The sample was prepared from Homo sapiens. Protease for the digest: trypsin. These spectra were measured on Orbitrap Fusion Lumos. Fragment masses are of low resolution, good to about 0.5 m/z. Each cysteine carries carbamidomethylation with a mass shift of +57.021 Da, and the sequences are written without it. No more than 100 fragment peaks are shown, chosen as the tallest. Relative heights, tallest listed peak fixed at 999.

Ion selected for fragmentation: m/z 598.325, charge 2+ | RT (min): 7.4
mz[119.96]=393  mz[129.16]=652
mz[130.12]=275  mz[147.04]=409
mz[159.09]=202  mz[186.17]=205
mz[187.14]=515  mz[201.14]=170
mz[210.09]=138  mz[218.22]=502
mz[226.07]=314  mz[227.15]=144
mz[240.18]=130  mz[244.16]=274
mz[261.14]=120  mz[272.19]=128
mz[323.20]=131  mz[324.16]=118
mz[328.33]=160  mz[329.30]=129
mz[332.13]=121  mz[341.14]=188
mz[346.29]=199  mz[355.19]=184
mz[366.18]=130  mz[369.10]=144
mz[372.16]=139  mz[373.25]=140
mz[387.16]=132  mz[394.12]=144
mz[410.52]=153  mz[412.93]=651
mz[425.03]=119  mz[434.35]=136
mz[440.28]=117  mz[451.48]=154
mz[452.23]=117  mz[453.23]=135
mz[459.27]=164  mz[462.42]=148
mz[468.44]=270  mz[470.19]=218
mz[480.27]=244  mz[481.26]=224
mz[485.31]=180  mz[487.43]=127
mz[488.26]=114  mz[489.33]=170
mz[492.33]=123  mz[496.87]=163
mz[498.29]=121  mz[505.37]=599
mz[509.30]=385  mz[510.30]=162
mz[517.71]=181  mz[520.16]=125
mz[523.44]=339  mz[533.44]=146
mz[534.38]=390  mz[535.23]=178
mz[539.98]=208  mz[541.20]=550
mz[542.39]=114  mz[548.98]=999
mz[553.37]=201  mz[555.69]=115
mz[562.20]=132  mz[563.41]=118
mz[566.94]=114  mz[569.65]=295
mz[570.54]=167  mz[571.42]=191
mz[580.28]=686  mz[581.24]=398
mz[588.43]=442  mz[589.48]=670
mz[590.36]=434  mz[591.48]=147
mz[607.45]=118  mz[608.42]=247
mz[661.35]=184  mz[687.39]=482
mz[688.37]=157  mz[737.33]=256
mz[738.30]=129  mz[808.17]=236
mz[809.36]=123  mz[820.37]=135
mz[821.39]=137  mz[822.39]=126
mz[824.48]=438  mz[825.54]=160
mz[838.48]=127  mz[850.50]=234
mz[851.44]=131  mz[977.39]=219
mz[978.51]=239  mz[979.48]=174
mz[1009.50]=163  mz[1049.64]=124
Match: VSGQHVEIQAK, high, 99%
Modifications: none; Formula: C51H86N16O17; Monoisotopic mass: 1194.6357 Da; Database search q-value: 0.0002; Species: Homo sapiens; Observed mass: 1194.635 Da
Peak assignments:
- y(1), 147.04
- y(2), 218.22
- y(3), 346.29
- y(4), 459.27
- y(5), 588.43
- y(6), 687.39
- y(7), 824.48
- y(7)++, 412.93
- y(9), 1009.50
- y(9)++, 505.37
- y(10)++, 548.98
- b(2), 187.14
- b(3), 244.16
- b(4), 372.16
- b(5), 509.30
- b(6), 608.42
- b(7), 737.33
- b(8), 850.50
- b(9), 978.51
- b(10), 1049.64
- y(1)-H2O, 129.16
- y(2)-NH3, 201.14
- b(3)-H2O, 226.07
- b(4)-NH3, 355.19
- a(2), 159.09
- parent-H2O++, 589.48
- b(5) M+1, 510.30
- y(6) M+1, 688.37
- b(7) M+1, 738.30
- y(7) M+1, 825.54
- b(8) M+1, 851.44
- b(9) M+1, 979.48